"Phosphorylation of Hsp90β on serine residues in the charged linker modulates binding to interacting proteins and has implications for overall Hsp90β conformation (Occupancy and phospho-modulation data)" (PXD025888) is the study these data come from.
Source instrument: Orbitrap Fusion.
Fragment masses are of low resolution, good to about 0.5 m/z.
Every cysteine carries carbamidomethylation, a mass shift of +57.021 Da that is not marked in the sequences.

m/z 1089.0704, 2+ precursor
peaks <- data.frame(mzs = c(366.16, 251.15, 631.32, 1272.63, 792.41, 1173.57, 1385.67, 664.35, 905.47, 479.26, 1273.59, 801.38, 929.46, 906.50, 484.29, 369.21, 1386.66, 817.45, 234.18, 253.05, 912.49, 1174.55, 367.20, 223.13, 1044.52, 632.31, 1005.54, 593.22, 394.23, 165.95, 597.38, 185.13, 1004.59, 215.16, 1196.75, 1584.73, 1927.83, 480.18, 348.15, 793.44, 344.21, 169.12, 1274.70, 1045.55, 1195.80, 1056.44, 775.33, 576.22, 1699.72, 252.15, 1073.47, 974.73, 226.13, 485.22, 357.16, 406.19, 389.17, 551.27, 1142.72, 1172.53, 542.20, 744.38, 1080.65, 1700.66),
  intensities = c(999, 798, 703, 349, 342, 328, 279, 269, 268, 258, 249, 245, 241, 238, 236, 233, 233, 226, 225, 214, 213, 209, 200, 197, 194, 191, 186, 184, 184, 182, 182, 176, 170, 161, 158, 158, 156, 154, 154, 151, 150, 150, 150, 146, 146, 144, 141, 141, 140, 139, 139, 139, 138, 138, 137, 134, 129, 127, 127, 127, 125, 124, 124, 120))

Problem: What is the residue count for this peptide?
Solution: The peptide is 19 residues long.

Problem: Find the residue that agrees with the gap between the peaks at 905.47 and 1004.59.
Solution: Delta = 99.12; match: valine (V) (residue mass 99.07).

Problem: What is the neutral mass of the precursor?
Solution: Take the m/z, subtract 1.00728, multiply what remains by 2, and you get 2176.126 Da.

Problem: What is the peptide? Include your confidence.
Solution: LHDINAQLVEDQGFLDTLK(+8) [99%]

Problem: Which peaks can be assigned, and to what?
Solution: 223.13 [a2]; 251.15 [b2]; 348.15 [b3-H2O]; 366.16 [b3]; 367.20 [b3 isotope]; 369.21 [y3]; 479.26 [b4]; 484.29 [y4]; 576.22 [b5-NH3]; 593.22 [b5]; 597.38 [y5]; 664.35 [b6]; 744.38 [y6]; 775.33 [b7-NH3]; 792.41 [b7]; 793.44 [b7 isotope]; 801.38 [y7]; 905.47 [b8]; 912.49 [y8-NH3]; 929.46 [y8]; 1004.59 [b9]; 1044.52 [y9]; 1045.55 [y9 isotope]; 1173.57 [y10]; 1174.55 [y10 isotope]; 1272.63 [y11]; 1273.59 [y11 isotope]; 1385.67 [y12]; 1386.66 [y12 isotope]; 1584.73 [y14]

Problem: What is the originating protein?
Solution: AP-1 complex subunit beta-1 (AP1B1, Q10567), residues 148 to 166.

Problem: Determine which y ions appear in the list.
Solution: y3, y4, y5, y6, y7, y8, y9, y10, y11, y12 and y14.

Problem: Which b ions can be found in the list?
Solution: b2, b3, b4, b5, b6, b7, b8 and b9.